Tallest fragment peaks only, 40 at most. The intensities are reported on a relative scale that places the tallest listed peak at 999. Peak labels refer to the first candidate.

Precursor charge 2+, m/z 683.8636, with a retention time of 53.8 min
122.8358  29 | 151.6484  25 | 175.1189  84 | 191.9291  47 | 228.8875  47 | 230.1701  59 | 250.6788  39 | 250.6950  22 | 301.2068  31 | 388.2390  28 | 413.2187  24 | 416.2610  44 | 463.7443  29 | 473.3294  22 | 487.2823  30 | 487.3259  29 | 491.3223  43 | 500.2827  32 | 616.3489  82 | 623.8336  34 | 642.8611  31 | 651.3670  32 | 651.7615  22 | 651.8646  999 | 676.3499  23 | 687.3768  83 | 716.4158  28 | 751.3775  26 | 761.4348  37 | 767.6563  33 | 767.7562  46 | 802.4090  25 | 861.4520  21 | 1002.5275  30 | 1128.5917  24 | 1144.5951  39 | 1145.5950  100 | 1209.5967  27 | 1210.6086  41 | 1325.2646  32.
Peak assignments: {"y1+": 175.1189, "y7+": 751.3775, "b1+": 301.2068, "b2+": 388.2390, "b4+": 616.3489, "b7+": 861.4520, "y6-H2O+": 676.3499, "y7-CH4SO+": 687.3768, "y8-CH4SO+": 802.4090, "y10-CH4SO+": 1002.5275, "a3+": 473.3294, "parent-CH4SO++": 651.8646, "tag ion": 230.1701}
Ranked matches:
1. [TMT6plex]-ASIDGSTM[Oxidation]IAR [good]
Formula: C53[13C]4H100N15[15N]O20S
Backbone bonds with an ion: 5 of 10
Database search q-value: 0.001
Observed mass: 1365.713 Da
Order not fixed by the main ion series: I3-D4, G5-T7, M8-A10

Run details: The origin of the sample is Lacticaseibacillus rhamnosus. Digestion enzyme: trypsin. Which fragmentation method? HCD.